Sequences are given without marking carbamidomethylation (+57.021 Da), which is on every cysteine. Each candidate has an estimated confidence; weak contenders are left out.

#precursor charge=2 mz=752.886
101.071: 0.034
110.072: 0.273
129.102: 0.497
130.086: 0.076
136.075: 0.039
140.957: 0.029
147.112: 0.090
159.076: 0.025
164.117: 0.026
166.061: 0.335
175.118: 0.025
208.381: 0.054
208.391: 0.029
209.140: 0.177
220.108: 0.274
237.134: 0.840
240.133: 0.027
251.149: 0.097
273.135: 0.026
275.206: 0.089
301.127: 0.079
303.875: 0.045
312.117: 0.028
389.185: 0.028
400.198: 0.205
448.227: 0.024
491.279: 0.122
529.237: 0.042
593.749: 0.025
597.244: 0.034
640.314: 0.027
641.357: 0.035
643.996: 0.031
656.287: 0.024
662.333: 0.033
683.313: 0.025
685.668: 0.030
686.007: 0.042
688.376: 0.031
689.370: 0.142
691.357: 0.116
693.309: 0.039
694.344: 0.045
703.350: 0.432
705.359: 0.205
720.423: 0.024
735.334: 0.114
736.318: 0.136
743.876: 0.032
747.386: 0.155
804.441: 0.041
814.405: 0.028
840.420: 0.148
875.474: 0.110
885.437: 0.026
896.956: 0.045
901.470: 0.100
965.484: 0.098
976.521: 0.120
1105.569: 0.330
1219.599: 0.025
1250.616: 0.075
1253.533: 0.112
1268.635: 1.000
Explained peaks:
1268.635 y11
237.134 b2
129.102 y1-H2O
703.350 y12++
1105.569 y10
110.072 imm. H
400.198 b3
209.140 a2
491.279 y4
976.521 y9
691.357 y6
875.474 y8
147.112 y1
275.206 y2
301.127 int HY
130.086 y1-NH3
1250.616 y11-H2O
694.344 y12-H2O++
529.237 b4
804.441 y7
136.075 imm. Y
743.876 precursor-H2O++
814.405 b7
885.437 b8
273.135 int HY-CO
683.313 b6-H2O
Top candidate: VHYETALAESEKK (secure)
Molecular formula: C66H105N17O23
Monoisotopic mass: 1503.7569 Da
Share of listed intensity explained: 64%
Cleavages seen: 11 of 12
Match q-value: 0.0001
Source protein: Dystonin (DST, Q03001)
Position in protein: 3902-3914
Measured neutral mass: 1503.757 Da

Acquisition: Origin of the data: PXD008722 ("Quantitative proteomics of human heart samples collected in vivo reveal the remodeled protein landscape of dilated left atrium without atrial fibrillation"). Species: Homo sapiens. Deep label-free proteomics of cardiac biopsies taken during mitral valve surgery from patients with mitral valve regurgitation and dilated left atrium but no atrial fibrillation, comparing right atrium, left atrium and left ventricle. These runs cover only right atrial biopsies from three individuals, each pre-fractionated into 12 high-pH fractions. Sample conditions: material: right atrium biopsy; clinical group: mitral valve regurgitation; fraction: 7. Proteins were proteolysed with trypsin. Which instrument and fragmentation? Q Exactive and HCD.